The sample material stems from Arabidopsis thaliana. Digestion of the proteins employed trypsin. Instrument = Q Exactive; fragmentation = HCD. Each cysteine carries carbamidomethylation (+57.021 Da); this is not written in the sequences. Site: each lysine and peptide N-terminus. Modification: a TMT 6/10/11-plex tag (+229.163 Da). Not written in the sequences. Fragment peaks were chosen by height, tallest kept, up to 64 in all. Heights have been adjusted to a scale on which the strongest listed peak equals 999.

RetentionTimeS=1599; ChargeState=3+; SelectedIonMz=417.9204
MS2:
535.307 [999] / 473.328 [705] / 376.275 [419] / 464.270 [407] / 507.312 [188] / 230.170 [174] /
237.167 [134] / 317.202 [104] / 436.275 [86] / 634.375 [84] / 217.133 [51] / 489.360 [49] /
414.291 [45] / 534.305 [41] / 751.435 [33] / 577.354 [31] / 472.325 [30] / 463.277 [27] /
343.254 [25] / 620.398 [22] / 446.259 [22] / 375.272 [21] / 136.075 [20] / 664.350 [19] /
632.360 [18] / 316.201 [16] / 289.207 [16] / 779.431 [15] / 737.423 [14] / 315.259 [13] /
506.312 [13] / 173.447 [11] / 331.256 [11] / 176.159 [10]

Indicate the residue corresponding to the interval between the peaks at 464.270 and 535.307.
The peaks are 71.037 apart, matching alanine (A) with residue mass 71.037.

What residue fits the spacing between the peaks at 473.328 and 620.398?
Subtraction gives 147.070, which matches the residue mass of phenylalanine (F) (147.068).

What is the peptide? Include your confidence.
{"SFAPFPK": "99%"}

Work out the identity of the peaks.
* 230.170 = intact tag
* 237.167 = y(2)^2
* 289.207 = a(1)
* 317.202 = b(1)
* 376.275 = y(1)
* 436.275 = a(2)
* 446.259 = b(2)-H2O
* 464.270 = b(2)
* 473.328 = y(2)
* 507.312 = a(3)
* 535.307 = b(3)
* 620.398 = y(3)
* 632.360 = b(4)
* 751.435 = a(5)
* 779.431 = b(5)